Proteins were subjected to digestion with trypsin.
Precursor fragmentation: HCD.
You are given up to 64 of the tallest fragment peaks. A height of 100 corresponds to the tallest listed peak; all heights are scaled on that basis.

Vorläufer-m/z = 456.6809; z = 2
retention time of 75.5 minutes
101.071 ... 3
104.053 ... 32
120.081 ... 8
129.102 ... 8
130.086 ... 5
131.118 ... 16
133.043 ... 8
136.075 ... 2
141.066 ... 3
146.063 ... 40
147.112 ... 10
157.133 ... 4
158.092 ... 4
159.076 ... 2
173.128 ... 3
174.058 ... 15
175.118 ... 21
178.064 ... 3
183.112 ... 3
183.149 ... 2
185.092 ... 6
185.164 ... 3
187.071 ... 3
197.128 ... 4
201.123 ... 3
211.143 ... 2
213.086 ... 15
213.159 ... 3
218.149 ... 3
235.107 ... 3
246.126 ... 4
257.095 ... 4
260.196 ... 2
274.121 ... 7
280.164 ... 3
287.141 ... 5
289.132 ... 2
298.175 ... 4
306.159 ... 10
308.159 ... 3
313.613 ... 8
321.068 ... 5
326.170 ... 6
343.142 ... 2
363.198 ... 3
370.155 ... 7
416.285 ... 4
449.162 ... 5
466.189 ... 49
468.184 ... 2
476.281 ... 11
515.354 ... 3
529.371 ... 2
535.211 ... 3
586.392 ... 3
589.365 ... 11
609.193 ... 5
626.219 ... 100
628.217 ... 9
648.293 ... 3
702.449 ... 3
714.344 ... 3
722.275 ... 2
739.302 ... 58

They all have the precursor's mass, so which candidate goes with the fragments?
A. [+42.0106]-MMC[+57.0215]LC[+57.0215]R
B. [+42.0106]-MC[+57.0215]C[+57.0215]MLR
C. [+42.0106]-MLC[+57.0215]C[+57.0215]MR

Chosen: C ([+42.0106]-MLC[+57.0215]C[+57.0215]MR).

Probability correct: 0.99
Annotation:
626.219	y4
739.302	y5
466.189	y3
146.063	a1
104.053	imm(M)
175.118	y1
174.058	b1
306.159	y2
313.613	y4^2
133.043	imm(C(cam))
274.121	internal LC[+57.0215]
370.155	y5^2
609.193	y4-NH3
321.068	internal C[+57.0215]C[+57.0215]
287.141	b2
449.162	y3-NH3
246.126	internal LC[+57.0215]-CO
158.092	y1-NH3
722.275	y5-NH3
289.132	y2-NH3